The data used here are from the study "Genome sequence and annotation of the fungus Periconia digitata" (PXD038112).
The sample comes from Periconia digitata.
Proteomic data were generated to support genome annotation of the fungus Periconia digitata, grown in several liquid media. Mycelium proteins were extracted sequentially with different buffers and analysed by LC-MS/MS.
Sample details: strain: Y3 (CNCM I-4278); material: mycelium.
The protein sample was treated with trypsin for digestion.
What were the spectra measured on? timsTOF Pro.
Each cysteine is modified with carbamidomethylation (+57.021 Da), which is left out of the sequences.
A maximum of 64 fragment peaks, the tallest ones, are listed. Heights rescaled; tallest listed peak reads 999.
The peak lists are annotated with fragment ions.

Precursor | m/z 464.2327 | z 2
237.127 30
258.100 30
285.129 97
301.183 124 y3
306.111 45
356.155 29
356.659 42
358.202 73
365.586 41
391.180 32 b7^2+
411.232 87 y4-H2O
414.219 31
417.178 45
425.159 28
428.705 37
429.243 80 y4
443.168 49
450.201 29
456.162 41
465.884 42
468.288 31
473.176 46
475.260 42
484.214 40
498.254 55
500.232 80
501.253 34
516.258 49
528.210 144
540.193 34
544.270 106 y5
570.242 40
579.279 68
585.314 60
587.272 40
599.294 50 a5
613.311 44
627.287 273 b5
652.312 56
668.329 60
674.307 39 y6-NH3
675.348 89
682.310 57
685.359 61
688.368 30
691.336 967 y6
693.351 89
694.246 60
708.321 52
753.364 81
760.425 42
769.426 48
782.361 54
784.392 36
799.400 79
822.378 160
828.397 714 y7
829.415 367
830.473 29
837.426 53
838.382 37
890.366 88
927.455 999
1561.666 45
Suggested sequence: VHFDQPGK
Certainty: 99%
PTMs: none
Monoisotopic mass: 926.4610 Da
Intensity explained: 37%
Cleavages seen: 6 of 7
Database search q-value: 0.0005
Species: Periconia digitata
Precursor neutral mass: 926.451 Da